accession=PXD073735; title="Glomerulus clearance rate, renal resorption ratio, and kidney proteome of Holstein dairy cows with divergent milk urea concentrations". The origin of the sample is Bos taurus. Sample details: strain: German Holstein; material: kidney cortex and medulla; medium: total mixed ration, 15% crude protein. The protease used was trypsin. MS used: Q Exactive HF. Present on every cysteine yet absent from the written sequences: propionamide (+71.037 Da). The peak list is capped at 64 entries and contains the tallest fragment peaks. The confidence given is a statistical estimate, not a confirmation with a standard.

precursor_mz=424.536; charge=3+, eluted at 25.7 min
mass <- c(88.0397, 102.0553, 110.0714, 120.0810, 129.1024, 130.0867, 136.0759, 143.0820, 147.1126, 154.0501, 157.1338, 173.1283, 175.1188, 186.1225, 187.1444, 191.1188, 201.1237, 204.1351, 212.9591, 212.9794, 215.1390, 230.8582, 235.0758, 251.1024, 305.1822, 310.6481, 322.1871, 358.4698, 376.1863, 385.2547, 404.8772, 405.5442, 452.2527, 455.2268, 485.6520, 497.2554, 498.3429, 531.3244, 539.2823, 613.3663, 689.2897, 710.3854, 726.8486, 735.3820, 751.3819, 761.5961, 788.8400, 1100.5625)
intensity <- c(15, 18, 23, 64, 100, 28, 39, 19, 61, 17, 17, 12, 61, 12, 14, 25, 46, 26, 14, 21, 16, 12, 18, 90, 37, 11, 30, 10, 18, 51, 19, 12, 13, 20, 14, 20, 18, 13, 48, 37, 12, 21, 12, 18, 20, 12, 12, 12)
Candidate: DYKNPDSFTGK
Estimated probability: 99%
Molecular formula: C56H82N14O20
Identified fragments: 88.0397: a1+; 120.0810: F immonium; 129.1024: y1-H2O+; 130.0867: y1-NH3+; 136.0759: Y immonium; 147.1126: y1+; 186.1225: y2-H2O+; 204.1351: y2+; 251.1024: a2+; 305.1822: y3+; 376.1863: y7++; 452.2527: y4+; 455.2268: KNPD internal; 497.2554: y9++; 539.2823: y5+